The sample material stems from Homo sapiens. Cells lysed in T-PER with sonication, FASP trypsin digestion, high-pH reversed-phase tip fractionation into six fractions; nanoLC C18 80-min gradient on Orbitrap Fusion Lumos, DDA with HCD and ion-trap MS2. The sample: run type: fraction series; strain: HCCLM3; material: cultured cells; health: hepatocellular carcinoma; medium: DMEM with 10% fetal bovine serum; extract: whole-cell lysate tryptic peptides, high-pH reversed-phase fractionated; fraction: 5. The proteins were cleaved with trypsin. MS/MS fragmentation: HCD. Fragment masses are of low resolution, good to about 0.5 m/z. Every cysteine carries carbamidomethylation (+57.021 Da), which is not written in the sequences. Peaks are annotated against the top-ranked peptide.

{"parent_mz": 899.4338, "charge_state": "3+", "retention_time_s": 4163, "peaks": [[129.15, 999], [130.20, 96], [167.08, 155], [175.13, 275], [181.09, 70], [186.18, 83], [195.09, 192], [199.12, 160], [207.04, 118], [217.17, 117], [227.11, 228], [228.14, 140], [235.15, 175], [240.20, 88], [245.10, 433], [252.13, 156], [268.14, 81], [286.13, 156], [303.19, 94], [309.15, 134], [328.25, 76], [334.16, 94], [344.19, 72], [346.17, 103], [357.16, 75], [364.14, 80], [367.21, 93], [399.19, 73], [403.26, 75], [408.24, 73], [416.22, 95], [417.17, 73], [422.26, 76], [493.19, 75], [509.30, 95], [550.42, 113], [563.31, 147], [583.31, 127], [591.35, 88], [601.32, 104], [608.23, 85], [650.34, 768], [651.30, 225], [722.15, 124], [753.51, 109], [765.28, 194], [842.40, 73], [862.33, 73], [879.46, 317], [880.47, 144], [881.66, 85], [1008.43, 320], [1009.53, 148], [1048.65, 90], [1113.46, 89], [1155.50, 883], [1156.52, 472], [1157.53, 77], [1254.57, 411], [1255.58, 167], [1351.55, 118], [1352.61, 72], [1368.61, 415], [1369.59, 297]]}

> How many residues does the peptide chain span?
Length: 23 residues.

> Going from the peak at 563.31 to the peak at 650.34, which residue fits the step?
The residue matching the gap of 87.03 is serine (S), residue mass 87.03.

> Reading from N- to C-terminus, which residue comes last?
Arginine, written R.

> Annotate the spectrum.
mz,ion
175.13,y1 +R
303.19,y2 +Q
416.22,y3 +L
563.31,y4 +F
650.34,y5 +S
765.28,y6 +D
879.46,y7 +N
1008.43,y8 +E
1155.50,y9 +F
1254.57,y10 +V
1368.61,y11 +N
753.51,y12 2+ +H
1048.65,y18 2+
1113.46,y19 2+ +E
245.10,b2 +ED
344.19,b3 +V
601.32,b5 +KE
722.15,b13 2+
286.13,y2-NH3
399.19,y3-NH3
862.33,y7-NH3
1351.55,y11-NH3
227.11,b2-H2O
583.31,b5-H2O
651.30,y5 isotope
880.47,y7 isotope
1009.53,y8 isotope
1156.52,y9 isotope
1255.58,y10 isotope
1352.61,y11-NH3 isotope
1369.59,y11 isotope

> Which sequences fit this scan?
EDVKESFVSLGHNVFENDSFLQR (high, 99%)

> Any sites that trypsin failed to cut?
1 (after K4).

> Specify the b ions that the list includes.
b2, b3, b5 and b13.

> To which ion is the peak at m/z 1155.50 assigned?
The peak at m/z 1155.50 belongs to y9, i.e. the last 9 residues (FENDSFLQR), charge 1+.